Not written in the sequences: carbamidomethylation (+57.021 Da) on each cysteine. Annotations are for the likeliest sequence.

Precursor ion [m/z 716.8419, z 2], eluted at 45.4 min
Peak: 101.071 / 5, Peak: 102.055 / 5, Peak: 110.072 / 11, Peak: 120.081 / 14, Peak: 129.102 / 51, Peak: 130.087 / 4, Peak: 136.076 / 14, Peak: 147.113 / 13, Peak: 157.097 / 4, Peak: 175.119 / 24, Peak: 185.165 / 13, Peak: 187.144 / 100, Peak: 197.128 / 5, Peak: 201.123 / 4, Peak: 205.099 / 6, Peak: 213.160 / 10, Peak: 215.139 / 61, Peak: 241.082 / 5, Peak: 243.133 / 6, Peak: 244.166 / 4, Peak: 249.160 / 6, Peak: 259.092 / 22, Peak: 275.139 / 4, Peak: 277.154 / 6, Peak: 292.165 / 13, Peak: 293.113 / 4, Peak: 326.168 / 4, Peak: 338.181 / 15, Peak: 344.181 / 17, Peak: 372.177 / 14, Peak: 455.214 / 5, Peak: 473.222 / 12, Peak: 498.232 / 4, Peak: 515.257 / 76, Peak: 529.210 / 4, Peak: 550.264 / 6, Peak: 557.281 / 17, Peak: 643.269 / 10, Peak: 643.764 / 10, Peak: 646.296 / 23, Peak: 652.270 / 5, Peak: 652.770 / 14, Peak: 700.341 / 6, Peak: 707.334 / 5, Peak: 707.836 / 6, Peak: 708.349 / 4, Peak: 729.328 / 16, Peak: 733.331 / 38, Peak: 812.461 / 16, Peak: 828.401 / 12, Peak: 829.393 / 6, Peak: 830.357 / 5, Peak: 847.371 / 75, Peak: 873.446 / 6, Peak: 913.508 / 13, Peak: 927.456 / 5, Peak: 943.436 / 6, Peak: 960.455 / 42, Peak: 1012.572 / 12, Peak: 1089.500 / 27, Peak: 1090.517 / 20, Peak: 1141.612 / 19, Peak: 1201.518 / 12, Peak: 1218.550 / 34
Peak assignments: {"y1 +R": 175.119, "y4 +PNE": 515.257, "y5 +M": 646.296, "y6 +S": 733.331, "y7 +N": 847.371, "y8 +L": 960.455, "y9 +E": 1089.500, "y10 +E": 1218.550, "b2 +TL": 215.139, "b3 +E": 344.181, "b4 +E": 473.222, "y4-NH3": 498.232, "y8-NH3": 943.436, "y10-NH3": 1201.518, "b2-H2O": 197.128, "b3-H2O": 326.168, "b4-H2O": 455.214, "a2": 187.144, "p-H2O++": 707.836, "int EE-H2O": 241.082, "int LE": 243.133, "int EE": 259.092, "int LEE": 372.177, "imm(E)": 102.055}
Best hit: TLEELNSMPNER (99%)
Modifications: none; Elemental formula: C58H97N17O23S; Monoisotopic mass: 1431.6664 Da; Precursor error: +2.0 ppm; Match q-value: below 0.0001; From protein: Uncharacterized protein (A0A7M7HDN0); Residues: 312-323; Protein's organism: Nasonia vitripennis; Stretches of unproven order: T1-L2, P9-E11

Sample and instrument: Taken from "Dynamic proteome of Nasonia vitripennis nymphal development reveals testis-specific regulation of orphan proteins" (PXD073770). The sample analysed here came from Nasonia vitripennis. Proteolysis: trypsin. MS/MS acquired on Q Exactive HF.